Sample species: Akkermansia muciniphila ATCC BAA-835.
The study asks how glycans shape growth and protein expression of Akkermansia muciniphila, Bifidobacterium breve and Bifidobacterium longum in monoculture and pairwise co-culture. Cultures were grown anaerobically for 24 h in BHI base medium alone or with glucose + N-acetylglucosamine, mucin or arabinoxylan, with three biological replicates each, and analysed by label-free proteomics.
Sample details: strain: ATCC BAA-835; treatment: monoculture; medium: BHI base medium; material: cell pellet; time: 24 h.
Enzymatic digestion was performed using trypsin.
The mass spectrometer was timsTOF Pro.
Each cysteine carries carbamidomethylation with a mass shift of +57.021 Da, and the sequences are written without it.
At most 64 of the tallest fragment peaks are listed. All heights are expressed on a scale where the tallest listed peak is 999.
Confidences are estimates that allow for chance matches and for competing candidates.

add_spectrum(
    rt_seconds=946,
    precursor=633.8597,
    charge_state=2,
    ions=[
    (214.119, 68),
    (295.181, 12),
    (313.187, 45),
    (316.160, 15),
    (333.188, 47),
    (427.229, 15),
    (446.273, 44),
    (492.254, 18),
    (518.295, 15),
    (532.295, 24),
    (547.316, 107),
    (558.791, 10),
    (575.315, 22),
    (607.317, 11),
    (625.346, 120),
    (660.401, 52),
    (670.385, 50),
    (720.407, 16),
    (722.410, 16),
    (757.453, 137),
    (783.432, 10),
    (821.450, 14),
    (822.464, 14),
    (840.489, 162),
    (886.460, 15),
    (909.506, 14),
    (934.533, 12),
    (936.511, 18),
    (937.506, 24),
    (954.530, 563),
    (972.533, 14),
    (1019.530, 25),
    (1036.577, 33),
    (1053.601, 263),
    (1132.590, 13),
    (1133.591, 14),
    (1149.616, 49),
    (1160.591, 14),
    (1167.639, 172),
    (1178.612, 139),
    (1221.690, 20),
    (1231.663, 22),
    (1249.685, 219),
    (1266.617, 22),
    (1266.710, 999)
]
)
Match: VNVNT[Dehydrated]PITITGR
Confidence in the match: strong
Other possibilities: none in contention
PTMs: dehydration on T5 | Molecular formula: C55H95N17O17 | Mass error: -3.4 ppm | Explained intensity: 81% | Protein: Ribosome hibernation promoting factor (Amuc_0999, B2UQU2) | Taxon: Akkermansia muciniphila | Neutral mass: 1265.705 Da | Order not fixed by the main ion series: T10-R12
Peak assignments: b2 214.119 | b3 313.187 | y3-NH3 316.160 | y3 333.188 | b4 427.229 | y4 446.273 | b5-H2O 492.254 | y10-H2O++ 518.295 | y5 547.316 | y11-H2O++ 575.315 | b6 607.317 | parent-NH3++ 625.346 | y6 660.401 | b7 720.407 | y7 757.453 | b8 821.450 | y8 840.489 | b9 934.533 | y9-H2O 936.511 | y9-NH3 937.506 | y9 954.530 | y10-NH3 1036.577 | y10 1053.601 | y11 1167.639 | parent 1266.710